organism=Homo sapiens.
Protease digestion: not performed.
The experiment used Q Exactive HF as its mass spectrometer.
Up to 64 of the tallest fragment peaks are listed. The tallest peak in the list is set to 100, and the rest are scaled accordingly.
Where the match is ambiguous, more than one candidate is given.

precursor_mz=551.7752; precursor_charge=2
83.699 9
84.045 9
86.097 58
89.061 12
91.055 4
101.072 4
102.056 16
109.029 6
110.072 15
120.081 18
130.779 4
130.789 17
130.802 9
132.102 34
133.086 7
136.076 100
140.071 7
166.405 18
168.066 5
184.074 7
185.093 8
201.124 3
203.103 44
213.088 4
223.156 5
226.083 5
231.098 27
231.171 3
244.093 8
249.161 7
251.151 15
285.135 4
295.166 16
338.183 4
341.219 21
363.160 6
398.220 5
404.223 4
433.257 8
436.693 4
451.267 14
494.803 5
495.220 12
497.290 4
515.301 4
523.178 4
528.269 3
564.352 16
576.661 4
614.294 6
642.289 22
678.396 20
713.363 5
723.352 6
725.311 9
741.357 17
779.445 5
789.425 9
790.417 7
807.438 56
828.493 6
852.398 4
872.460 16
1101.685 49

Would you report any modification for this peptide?
Negative.

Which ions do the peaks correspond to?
{"y1": 132.102, "y2": 231.171, "y4": 515.301, "y7": 872.460, "b2": 231.098, "b6": 725.311, "b6²⁺": 363.160, "b7²⁺": 436.693, "y4-H2O": 497.290, "b2-H2O": 213.088, "a2": 203.103, "internal LHF": 398.220, "internal EDLH": 495.220, "immonium E-H2O": 84.045, "immonium L/I": 86.097, "immonium E": 102.056, "immonium H": 110.072, "immonium F": 120.081}

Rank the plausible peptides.
TEEDLHFVL, probability 99%
Apparently also in the isolation window: HLSIINEYL (2+, m/z 551.30): b2 251.151, y2 295.166, b3 338.183, b4 451.267, b5 564.352, b6 678.396, b7 807.438